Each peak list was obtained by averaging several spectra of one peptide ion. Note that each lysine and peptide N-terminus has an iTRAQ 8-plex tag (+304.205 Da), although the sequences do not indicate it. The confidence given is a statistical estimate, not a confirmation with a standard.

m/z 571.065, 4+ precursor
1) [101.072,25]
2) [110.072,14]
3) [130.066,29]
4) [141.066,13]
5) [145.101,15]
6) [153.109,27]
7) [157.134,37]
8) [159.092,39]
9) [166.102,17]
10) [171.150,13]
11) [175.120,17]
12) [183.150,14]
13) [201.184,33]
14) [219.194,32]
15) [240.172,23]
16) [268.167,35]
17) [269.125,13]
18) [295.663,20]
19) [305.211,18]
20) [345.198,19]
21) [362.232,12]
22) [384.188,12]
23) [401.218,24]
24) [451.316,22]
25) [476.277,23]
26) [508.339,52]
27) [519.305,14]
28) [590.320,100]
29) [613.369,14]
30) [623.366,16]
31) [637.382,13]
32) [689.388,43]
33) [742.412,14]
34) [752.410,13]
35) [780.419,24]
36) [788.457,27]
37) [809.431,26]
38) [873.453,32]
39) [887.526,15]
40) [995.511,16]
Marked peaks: 590.320 (b3), 508.339 (y2), 689.388 (b4), 159.092 (immonium W), 788.457 (b5), 809.431 (y5), 101.072 (immonium Q), 476.277 (b2), 451.316 (y1), 305.211 (cleaved tag), 995.511 (y6), 887.526 (b6), 637.382 (y3), 752.410 (y4), 362.232 (b1)
Possible identities:
1. GNNVVVLGTQWGDEGK (near certain)
Monoisotopic mass: 2280.2324 Da | Intensity explained: 46% | Species: Escherichia coli | Order not shown by the fragments: L7-Q10

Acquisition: Taxonomy: Escherichia coli. Fragmentation was carried out by HCD.